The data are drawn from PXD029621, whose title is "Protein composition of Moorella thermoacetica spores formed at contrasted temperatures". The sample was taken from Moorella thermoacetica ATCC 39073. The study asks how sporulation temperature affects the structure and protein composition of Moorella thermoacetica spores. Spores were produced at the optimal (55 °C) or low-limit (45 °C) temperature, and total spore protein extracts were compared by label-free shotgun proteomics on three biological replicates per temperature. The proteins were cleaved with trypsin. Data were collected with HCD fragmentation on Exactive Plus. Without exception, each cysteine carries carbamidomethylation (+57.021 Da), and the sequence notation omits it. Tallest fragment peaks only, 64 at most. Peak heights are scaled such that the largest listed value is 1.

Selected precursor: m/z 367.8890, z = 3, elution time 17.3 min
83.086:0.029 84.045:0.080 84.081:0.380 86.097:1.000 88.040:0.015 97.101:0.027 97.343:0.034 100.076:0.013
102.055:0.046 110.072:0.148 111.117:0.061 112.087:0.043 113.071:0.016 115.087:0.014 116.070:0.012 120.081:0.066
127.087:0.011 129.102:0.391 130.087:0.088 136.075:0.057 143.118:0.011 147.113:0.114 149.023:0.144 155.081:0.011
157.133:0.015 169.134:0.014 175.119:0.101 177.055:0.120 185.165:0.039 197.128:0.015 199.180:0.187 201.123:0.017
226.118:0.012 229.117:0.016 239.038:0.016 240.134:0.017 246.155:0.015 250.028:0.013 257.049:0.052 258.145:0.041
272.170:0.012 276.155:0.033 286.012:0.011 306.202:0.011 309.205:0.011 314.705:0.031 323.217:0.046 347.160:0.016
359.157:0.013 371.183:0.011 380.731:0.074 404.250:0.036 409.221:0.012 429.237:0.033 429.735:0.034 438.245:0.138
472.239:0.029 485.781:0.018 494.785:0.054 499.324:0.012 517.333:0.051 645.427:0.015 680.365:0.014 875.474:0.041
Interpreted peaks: y1 +K at 147.113, y2 +E at 276.155, y3 +K at 404.250, y4 +I at 517.333, y5 +K at 645.427, y5(2+) at 323.217, y6(2+) +D at 380.731, y7 +D at 875.474, y7(2+) at 438.245, y8(2+) +I at 494.785, y1-H2O at 129.102, y1-NH3 at 130.087, y2-H2O at 258.145, y4-H2O at 499.324, y5-NH3(2+) at 314.705, y7-H2O(2+) at 429.237, y7-NH3(2+) at 429.735, y8-H2O(2+) at 485.781, a2 at 199.180, int ID-CO at 201.123, int ID at 229.117, int DDK at 359.157, int IDDK at 472.239, Imm-E-H2O at 84.045, Imm-K-NH3 at 84.081, Imm-L/I at 86.097, Imm-D at 88.040, Imm-E at 102.055
Likeliest peptide: LIDDKIKEK - 99%
Theoretical neutral mass: 1100.6441 Da
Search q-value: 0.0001